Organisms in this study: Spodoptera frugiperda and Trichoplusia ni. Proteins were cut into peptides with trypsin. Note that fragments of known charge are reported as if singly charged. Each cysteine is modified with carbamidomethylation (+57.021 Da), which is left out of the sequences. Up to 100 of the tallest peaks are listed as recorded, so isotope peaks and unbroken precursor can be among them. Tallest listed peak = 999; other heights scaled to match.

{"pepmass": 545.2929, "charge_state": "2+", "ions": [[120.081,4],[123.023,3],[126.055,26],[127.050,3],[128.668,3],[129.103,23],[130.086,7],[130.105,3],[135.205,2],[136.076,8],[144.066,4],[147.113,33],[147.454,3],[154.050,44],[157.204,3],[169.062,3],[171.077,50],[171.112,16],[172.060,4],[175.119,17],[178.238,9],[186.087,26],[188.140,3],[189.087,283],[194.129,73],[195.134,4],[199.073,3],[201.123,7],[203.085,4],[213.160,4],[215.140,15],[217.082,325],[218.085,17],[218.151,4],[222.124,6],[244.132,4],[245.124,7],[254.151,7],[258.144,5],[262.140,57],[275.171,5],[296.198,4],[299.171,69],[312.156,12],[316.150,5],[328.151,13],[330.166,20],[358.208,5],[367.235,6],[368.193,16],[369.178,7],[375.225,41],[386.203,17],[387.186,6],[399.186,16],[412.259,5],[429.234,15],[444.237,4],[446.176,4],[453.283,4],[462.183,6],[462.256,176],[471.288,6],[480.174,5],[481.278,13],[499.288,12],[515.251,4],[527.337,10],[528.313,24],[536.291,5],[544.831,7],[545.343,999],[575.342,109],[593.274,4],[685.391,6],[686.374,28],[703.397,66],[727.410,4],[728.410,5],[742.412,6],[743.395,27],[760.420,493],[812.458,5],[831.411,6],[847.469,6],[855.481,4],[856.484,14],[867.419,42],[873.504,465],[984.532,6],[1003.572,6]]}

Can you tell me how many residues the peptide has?
10 amino acid residues.

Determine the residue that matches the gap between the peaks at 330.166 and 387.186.
A gap of 57.020 fits glycine (G), residue mass 57.021.

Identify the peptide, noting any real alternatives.
SELGQISLDK
Probability: 0.99

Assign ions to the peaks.
760.420 y7+; 873.504 y8+; 217.082 b2+; 189.087 a2+; 462.256 y4+; 575.342 y5+; 299.171 int. LGQ; 703.397 y6+; 262.140 y2+; 375.225 y3+; 147.113 y1+; 686.374 y6-NH3+; 743.395 y7-NH3+; 186.087 int. GQ; 129.103 y1-H2O+; 330.166 b3+; 218.085 b2+ iso1; 386.203 int. GQIS; 171.112 int. LG; 429.234 int. ISLD; 856.484 y8-NH3+; 312.156 b3-H2O+; 201.123 int. IS; 130.086 y1-NH3+; 369.178 b4-H2O+; 984.532 y9-H2O+; 742.412 y7-H2O+; 685.391 y6-H2O+; 387.186 b4+; 536.291 p-H2O++; 412.259 int. LGQI; 316.150 int. SLD; 244.132 y2-H2O+; 515.251 b5+; 199.073 b2-H2O+; 130.105 y1-H2O+ iso1

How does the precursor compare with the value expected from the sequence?
The expected m/z is 545.2930, making the error -0.1 ppm.

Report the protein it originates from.
SFRICE_002195 (SFRICE_002195, A0A2H1VPH5, Spodoptera frugiperda), residues 150 to 159; it is shared, with other genes numbering 2.